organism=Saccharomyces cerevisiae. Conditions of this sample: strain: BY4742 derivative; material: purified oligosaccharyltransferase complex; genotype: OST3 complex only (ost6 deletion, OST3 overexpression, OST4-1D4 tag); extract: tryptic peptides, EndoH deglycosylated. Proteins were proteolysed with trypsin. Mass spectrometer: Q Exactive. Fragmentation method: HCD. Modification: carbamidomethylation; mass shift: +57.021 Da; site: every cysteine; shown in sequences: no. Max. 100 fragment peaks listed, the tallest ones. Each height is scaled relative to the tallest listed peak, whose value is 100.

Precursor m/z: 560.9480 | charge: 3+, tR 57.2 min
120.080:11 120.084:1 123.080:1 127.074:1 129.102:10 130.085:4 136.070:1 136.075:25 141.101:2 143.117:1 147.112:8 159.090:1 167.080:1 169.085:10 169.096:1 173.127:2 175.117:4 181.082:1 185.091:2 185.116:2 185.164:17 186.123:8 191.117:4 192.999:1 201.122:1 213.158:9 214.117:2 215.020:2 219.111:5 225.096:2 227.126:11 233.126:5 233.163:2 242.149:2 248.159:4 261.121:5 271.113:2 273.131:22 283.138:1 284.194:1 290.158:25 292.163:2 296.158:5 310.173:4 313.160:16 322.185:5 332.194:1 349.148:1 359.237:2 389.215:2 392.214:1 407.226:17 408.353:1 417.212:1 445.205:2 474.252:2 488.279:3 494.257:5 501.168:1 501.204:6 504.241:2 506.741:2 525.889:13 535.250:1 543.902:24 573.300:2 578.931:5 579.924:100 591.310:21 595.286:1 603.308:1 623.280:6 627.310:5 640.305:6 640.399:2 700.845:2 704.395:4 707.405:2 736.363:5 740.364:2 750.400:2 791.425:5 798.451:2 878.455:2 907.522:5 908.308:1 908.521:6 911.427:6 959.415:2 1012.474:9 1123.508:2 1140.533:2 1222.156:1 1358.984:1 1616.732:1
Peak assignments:
120.080 → F immonium
129.102 → y1-H2O
130.085 → y1-NH3
136.075 → Y immonium
147.112 → y1
292.163 → b2
296.158 → y5++
310.173 → y2
349.148 → int SFN
389.215 → y3-H2O
407.226 → y3
445.205 → int PSPY
494.257 → y4
573.300 → y5-H2O
591.310 → y5
623.280 → b5-NH3
640.305 → b5
704.395 → y6
791.425 → y7
878.455 → y8
959.415 → b8-H2O
Sequence: KYSFNYSSLPSPYK (prob. 0.99)
Modified residues: none | Chemical formula: C80H113N17O23 | From protein: Nucleoporin NUP60 (NUP60, P39705) | Observed mass: 1679.822 Da | Order taken from the database: K1-Y2, S3-N5